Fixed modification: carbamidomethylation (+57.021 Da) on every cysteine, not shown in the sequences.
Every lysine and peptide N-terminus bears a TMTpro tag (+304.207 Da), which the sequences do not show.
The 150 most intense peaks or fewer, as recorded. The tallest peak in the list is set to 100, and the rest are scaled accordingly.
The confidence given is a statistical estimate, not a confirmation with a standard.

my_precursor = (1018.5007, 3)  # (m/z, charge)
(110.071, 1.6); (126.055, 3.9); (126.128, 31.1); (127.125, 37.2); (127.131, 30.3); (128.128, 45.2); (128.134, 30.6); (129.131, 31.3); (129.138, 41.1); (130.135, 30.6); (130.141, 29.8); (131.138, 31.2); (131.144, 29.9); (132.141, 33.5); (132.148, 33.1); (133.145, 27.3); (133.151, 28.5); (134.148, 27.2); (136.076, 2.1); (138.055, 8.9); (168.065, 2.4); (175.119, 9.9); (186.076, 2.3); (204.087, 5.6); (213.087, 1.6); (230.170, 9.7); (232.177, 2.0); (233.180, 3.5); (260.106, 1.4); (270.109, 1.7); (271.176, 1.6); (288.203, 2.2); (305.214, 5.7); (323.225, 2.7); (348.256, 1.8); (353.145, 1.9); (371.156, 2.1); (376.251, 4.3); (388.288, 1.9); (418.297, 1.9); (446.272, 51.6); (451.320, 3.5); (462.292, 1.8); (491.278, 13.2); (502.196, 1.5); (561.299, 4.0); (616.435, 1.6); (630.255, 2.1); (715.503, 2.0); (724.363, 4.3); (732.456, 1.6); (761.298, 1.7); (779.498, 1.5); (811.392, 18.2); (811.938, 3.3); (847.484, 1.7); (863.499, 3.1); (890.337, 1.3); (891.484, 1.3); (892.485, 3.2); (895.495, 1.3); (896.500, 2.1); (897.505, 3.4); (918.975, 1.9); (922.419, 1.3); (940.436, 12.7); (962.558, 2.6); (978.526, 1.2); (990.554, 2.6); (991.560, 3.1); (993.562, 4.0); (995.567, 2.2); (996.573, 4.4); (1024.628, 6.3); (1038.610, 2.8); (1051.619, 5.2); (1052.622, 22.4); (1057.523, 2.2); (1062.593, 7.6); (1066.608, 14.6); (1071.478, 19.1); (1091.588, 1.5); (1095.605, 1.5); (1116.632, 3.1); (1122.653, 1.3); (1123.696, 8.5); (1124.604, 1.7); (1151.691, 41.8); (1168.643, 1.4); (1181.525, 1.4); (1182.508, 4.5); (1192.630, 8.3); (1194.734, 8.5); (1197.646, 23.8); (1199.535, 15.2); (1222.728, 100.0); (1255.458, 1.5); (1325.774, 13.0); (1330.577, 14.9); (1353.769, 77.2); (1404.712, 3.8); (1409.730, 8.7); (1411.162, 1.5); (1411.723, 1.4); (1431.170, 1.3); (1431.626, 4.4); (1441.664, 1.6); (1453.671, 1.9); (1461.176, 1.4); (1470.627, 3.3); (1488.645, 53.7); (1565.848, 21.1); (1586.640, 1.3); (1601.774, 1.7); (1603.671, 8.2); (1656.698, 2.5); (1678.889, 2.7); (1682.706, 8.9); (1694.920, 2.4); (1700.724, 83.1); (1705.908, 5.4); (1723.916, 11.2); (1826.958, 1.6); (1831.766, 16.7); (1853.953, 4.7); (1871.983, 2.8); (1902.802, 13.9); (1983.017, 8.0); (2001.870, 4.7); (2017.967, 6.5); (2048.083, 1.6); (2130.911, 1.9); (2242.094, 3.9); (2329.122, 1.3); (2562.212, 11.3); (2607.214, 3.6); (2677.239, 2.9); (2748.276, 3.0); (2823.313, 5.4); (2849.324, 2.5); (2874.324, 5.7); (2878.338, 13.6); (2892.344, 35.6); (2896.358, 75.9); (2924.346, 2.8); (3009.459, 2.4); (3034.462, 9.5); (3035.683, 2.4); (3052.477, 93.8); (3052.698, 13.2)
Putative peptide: ADKEVAMPDGTMQMESYDGTLR (confidence 99%)
PTMs: only the fixed ones | Calculated mass: 3052.4801 Da | Precursor error: +0.1 ppm
Annotated peaks:
126.128: reporter ion
127.125: reporter ion
127.131: reporter ion
128.128: reporter ion
128.134: reporter ion
129.131: reporter ion
129.138: reporter ion
130.135: reporter ion
130.141: reporter ion
131.138: reporter ion
131.144: reporter ion
132.141: reporter ion
132.148: reporter ion
133.145: reporter ion
133.151: reporter ion
134.148: reporter ion
136.076: immonium Y
175.119: y1
213.087: int. PD
260.106: int. MQ
270.109: int. PDG
271.176: y2-NH3
288.203: y2
305.214: cleaved tag
348.256: a1
371.156: int. PDGT
376.251: b1
446.272: y4
462.292: b3++
491.278: b2
502.196: int. PDGTM
561.299: y5
630.255: int. PDGTMQ
724.363: y6
732.456: int. KEVA
811.392: y7
811.938: b10++
918.975: b12-H2O++
922.419: y8-H2O
940.436: y8
1024.628: a4
1052.622: b4
1057.523: b14++
1071.478: y9
1123.696: a5
1151.691: b5
1181.525: y10-H2O
1182.508: y10-NH3
1194.734: a6
1199.535: y10
1222.728: b6
1325.774: a7
1330.577: y11
1353.769: b7
1431.626: y12
1470.627: y13-H2O
1488.645: y13
1565.848: b9
1586.640: y14-NH3
1603.671: y14
1682.706: y15-H2O
1700.724: y15
1705.908: b11-H2O
1723.916: b11
1831.766: y16
1902.802: y17
1983.017: b13
2001.870: y18
2130.911: y19
2748.276: b20-H2O

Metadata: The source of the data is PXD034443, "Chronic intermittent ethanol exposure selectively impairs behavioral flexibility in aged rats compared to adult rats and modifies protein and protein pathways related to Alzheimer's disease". The origin of the sample is Rattus norvegicus. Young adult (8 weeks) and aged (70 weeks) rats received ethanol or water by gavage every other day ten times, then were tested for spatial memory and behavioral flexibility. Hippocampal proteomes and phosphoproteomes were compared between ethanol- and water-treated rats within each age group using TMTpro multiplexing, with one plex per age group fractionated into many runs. The sample: material: hippocampus; time: young adult (8 weeks old at start); tmt mix: ethanol gavage and water gavage rats; fraction: 18. Proteins were digested with trypsin. The instrument used was Q Exactive HF.